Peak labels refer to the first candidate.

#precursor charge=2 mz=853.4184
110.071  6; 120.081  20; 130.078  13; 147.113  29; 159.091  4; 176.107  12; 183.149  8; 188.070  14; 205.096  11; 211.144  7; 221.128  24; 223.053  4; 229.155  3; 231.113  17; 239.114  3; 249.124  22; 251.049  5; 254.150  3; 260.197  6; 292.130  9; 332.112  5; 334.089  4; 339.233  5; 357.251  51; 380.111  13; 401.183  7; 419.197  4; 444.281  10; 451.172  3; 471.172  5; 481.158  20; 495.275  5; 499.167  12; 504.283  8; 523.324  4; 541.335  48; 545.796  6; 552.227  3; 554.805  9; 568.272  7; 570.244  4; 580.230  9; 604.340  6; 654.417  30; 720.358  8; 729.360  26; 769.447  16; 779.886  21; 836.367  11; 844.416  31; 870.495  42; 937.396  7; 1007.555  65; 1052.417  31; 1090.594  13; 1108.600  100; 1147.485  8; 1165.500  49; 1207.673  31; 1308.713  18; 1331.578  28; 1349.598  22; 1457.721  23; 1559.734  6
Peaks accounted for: 147.11: y1, 260.20: y2, 357.25: y3, 444.28: y4, 541.34: y5, 654.42: y6, 769.45: y7, 870.50: y8, 1007.56: y9, 504.28: y9^2+, 1108.60: y10, 554.81: y10^2+, 1207.67: y11, 604.34: y11^2+, 1308.71: y12, 1457.72: y13, 729.36: y13^2+, 779.89: y14^2+, 249.12: b2, 499.17: b4, 937.40: b8, 1052.42: b9, 1165.50: b10, 1349.60: b12, 1559.73: b14, 523.32: y5-18, 495.28: y9-18^2+, 1090.59: y10-18, 545.80: y10-18^2+, 720.36: y13-18^2+, 231.11: b2-18, 380.11: b3-18, 481.16: b4-18, 580.23: b5-18, 1147.49: b10-18, 1331.58: b12-18, 221.13: a2, 471.17: a4, 844.42: prec-18^2+, 183.15: internal-LP-28, 211.14: internal-LP, 239.11: internal-TH, 451.17: internal-TC(mmts)TV, 110.07: imm H, 120.08: imm F
Top candidate: FTC(mmts)TVTHTDLPSPLK
Assignment confidence: 99%
Molecular formula: C75H120N18O23S2
Monoisotopic mass: 1704.8215 Da
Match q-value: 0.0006
Precursor neutral mass: 1704.822 Da
Order taken from the database: none

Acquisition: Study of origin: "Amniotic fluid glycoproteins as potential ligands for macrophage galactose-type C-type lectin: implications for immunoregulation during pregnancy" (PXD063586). Sample source (organism): Homo sapiens. Recorded for this sample: material: amniotic fluid. Digestion: trypsin. The mass spectrometer used for acquisition was Orbitrap Exploris 480.